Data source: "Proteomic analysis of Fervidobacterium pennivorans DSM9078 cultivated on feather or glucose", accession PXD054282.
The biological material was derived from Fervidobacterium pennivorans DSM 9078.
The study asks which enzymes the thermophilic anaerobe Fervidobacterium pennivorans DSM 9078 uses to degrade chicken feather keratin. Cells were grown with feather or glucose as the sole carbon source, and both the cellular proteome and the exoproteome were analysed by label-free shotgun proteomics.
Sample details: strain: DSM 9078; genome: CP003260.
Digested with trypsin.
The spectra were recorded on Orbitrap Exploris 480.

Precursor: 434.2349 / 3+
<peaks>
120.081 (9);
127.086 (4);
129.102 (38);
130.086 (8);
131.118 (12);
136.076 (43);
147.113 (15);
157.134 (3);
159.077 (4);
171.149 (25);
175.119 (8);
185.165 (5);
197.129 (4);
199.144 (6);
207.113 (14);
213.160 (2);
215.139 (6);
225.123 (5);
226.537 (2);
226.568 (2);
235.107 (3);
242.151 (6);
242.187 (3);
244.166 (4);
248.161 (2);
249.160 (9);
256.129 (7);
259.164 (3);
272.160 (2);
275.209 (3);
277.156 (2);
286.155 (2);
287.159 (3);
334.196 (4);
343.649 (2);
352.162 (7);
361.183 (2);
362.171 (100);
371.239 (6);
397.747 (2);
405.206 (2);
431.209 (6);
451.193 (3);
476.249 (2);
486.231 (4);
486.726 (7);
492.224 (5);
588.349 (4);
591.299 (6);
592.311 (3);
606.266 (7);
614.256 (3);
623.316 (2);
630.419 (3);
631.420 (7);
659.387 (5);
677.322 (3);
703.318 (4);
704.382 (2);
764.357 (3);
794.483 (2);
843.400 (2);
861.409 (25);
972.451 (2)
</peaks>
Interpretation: VVLQPSHEYTK
Conf.: firm
Alternative assignments: n/a
Calculated mass: 1299.6823 Da
Error: +0.4 ppm
Intensity explained: 39%
Cleavages seen: 6 of 10
Protein match: ATPase component of various ABC-type transport systems with duplicated ATPase domain (Ferpe_0405, H9UAK2)
Organism: Fervidobacterium pennivorans
Precursor neutral mass: 1299.683 Da
Residues whose order the peaks leave open: L3-Q4, H7-Y9
Peak assignments: [(129.102, "y1-H2O"), (130.086, "y1-NH3"), (136.076, "imm Y"), (147.113, "y1"), (171.149, "a2"), (199.144, "b2"), (248.161, "y2"), (431.209, "y7^2"), (451.193, "int(PSHE)"), (486.231, "y8-H2O^2"), (486.726, "y8-NH3^2"), (592.311, "y10-H2O^2"), (614.256, "int(PSHEY)"), (677.322, "y5"), (764.357, "y6"), (843.400, "y7-H2O"), (861.409, "y7")]